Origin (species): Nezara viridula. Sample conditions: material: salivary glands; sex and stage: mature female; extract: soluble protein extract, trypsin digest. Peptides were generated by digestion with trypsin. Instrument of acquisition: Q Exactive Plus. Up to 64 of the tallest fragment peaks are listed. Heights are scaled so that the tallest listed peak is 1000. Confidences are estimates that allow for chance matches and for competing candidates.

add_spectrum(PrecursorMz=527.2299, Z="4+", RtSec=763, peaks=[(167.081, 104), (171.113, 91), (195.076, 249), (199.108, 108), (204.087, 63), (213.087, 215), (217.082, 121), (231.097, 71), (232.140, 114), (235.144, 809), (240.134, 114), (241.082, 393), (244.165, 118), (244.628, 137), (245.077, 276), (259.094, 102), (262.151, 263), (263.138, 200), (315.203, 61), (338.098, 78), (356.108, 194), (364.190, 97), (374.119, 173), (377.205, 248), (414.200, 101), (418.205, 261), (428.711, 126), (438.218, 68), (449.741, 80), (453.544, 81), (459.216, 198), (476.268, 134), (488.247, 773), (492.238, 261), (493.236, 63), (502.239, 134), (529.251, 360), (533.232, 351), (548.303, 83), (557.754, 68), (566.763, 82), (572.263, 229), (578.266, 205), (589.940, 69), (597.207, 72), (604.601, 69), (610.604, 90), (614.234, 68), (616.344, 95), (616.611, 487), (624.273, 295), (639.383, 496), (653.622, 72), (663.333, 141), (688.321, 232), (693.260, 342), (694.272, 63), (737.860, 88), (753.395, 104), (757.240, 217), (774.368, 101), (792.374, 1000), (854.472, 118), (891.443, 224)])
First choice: EEDEEVKDEEEEKPESR
Confidence: 0.99
Other contenders: none in contention
Theoretical neutral mass: 2104.8920 Da
Precursor mass error: -0.7 ppm
Matched intensity: 36%
Bonds covered: 10 of 16
Protein's organism: Nezara viridula
Precursor neutral mass: 2104.890 Da
Order taken from the database: P14-E15, S16-R17
Peak labels: a2 231.097, b2-H2O 241.082, y4(2+) 244.628, b2 259.094, y2 262.151, b3-H2O 356.108, y6-H2O(2+) 364.190, b3 374.119, y7-H2O(2+) 428.711, y11(3+) 459.216, y4 488.247, y12(3+) 492.238, y8-H2O(2+) 493.236, y8(2+) 502.239, y9-H2O(2+) 557.754, y9(2+) 566.763, y14(3+) 578.266, y5 616.344, y15(3+) 616.611, y10(2+) 624.273, y11(2+) 688.321, y12(2+) 737.860
Likely co-fragmented peptide: YVEDNSTVK (2+, m/z 527.76): b2 263.138, y5 548.303, y6 663.333, y7 792.374, y8 891.443